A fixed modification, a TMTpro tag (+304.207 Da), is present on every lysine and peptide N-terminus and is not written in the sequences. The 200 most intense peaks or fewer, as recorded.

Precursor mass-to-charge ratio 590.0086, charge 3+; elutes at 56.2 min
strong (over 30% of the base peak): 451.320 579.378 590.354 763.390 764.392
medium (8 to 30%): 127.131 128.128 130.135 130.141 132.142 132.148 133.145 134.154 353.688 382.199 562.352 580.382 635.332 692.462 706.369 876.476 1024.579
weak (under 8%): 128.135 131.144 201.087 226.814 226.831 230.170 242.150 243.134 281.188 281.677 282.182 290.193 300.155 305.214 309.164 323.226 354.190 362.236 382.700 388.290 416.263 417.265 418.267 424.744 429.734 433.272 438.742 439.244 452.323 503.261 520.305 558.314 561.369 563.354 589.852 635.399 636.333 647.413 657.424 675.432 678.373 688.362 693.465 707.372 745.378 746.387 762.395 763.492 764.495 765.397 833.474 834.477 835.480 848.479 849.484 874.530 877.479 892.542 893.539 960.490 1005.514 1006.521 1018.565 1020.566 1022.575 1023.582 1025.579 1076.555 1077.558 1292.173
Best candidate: GASDAGIEAIQK - 99%
Error: +0.9 ppm; Intensity explained: 76%; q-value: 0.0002; Protein: Aspartate aminotransferase (aspC, Q6MQ59); Position in protein: 48-59; Taxon: Bdellovibrio bacteriovorus; Precursor neutral mass: 1767.004 Da
Peak labels: 127.131 tag reporter, 128.128 tag reporter, 128.135 tag reporter, 130.135 tag reporter, 130.141 tag reporter, 131.144 tag reporter, 132.142 tag reporter, 132.148 tag reporter, 133.145 tag reporter, 134.154 tag reporter, 201.087 internal EA, 242.150 internal IQ, 243.134 internal IE, 281.677 y2-NH3++, 282.182 y2-NH3++ 13C, 290.193 y2++, 300.155 internal GIE, 305.214 cleaved tag, 362.236 b1, 433.272 b2, 451.320 y1, 452.323 y1 13C, 520.305 b3, 561.369 y2-H2O, 562.352 y2-NH3, 563.354 y2-NH3 13C, 579.378 y2, 580.382 y2 13C, 635.332 b4, 636.333 b4 13C, 675.432 y3-NH3, 678.373 a5, 688.362 b5-H2O, 692.462 y3, 693.465 y3 13C, 706.369 b5, 707.372 b5 13C, 745.378 b6-H2O, 746.387 b6-H2O 13C, 763.390 b6, 764.392 b6 13C, 765.397 b6 13C2, 848.479 a7, 849.484 a7 13C, 874.530 y5-H2O, 876.476 b7, 877.479 b7 13C, 892.542 y5, 893.539 y5 13C, 1005.514 b8, 1006.521 b8 13C, 1076.555 b9, 1077.558 b9 13C

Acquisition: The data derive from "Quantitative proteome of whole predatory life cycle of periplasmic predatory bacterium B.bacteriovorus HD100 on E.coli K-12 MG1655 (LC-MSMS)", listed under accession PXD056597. Organism(s): Bdellovibrio bacteriovorus HD100. Experimental condition: strain: HD100 and K-12 MG1655; material: cell pellet; genotype: wild type; medium: Ca/HEPES buffer. Digestion enzyme: trypsin. The instrument in this experiment was Orbitrap Fusion Lumos.